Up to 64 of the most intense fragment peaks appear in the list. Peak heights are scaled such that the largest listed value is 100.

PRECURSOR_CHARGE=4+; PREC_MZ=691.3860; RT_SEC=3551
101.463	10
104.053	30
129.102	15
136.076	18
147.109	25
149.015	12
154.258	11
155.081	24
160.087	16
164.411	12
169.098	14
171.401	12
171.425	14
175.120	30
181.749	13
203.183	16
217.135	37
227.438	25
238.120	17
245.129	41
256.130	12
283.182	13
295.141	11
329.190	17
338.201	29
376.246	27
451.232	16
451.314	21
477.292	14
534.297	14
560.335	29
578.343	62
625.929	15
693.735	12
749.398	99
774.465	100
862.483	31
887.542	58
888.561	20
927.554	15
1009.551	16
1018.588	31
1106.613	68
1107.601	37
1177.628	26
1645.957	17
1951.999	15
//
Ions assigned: 104.05: imm. M | 155.08: internal GP | 169.10: internal AP | 175.12: y(1) | 217.14: internal IM-CO | 238.12: internal PGT-H2O | 245.13: internal IM | 256.13: internal PGT | 376.25: b(1) | 477.29: b(2) | 560.34: b(3)-H2O | 578.34: b(3) | 749.40: y(6) | 774.47: b(5) | 862.48: y(7) | 887.54: b(6) | 1009.55: y(8) | 1018.59: b(7) | 1106.61: y(9) | 1177.63: y(10)
Best hit: (+304.21)-ATTPVIMVGPGTGVAPFIGFIQER (confidence 99%)
PTMs: an iTRAQ 8-plex tag on the N-terminus; Chemical formula: C120[13C]7H204N31[15N]O34S; Share of listed intensity explained: 63%; Source protein: NADPH--hemoprotein reductase (A0A452FU96); Species: Capra hircus; Residues whose order the peaks leave open: P4-V5, V8-V14, G19-E23

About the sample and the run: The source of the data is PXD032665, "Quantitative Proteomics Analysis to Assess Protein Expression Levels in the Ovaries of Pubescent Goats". Sample origin: Capra hircus. Sample details: strain: Anhui white goat; material: ovary; itraq mix: prepubertal and pubertal ovaries. Peptides were produced with trypsin as the protease. Source instrument: Q Exactive HF.